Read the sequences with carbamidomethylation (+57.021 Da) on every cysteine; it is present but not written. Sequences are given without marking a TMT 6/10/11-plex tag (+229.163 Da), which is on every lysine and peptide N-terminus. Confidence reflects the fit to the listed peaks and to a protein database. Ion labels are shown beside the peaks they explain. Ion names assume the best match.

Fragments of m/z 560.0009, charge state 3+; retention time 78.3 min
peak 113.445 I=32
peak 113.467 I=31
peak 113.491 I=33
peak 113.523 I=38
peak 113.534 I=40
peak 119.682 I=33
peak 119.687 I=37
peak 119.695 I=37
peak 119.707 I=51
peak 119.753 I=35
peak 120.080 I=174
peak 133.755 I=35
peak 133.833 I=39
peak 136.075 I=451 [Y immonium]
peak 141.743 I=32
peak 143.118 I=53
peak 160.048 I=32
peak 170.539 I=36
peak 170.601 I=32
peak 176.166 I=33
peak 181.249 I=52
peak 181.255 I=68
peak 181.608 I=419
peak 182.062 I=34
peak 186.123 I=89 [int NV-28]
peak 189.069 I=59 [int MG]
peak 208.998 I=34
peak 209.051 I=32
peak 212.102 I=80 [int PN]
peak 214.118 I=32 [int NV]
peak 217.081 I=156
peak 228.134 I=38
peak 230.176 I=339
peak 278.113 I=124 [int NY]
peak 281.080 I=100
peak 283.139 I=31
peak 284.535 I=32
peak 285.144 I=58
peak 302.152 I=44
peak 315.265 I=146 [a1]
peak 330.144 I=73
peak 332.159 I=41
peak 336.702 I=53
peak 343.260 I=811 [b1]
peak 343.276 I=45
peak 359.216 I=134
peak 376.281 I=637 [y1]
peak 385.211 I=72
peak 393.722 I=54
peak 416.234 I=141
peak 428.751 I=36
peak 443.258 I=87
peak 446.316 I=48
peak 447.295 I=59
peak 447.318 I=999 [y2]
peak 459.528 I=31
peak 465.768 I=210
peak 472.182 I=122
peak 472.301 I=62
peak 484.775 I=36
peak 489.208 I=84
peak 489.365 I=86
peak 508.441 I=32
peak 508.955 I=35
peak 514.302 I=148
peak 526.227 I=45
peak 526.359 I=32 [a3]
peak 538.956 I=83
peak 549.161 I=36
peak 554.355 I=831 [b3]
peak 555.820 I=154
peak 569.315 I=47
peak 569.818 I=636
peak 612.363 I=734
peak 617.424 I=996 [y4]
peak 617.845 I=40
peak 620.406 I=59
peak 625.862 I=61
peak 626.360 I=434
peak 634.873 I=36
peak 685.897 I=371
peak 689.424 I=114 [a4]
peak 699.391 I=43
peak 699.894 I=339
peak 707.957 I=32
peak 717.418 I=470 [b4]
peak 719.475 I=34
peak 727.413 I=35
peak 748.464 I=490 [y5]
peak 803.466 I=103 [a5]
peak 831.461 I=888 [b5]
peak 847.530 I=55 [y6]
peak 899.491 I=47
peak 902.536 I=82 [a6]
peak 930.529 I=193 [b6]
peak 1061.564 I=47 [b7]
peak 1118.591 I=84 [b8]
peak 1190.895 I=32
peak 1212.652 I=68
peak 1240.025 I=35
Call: IPNYNVMGLAK
Chance of being right: 99%
Modified residues: only the fixed ones
Calculated mass: 1676.9689 Da
Precursor mass error: +7.1 ppm
Intensity explained: 52%
Backbone bonds with an ion: 9 of 10
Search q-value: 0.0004
Protein match: Enoyl-[acyl-carrier-protein] reductase [NADH] FabI (fabI, P0AEK5)
Taxon: Escherichia coli
Cleavage: one end was not made by the enzyme
Order not shown by the fragments: P2-N3

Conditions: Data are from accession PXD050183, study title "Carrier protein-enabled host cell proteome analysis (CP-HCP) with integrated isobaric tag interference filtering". The sample was taken from Escherichia coli. Recorded for this sample: strain: DH5-alpha; material: cell lysate digest; medium: LB broth. Proteins were digested with trypsin. The instrument in this experiment was Orbitrap Fusion; ions were fragmented by HCD.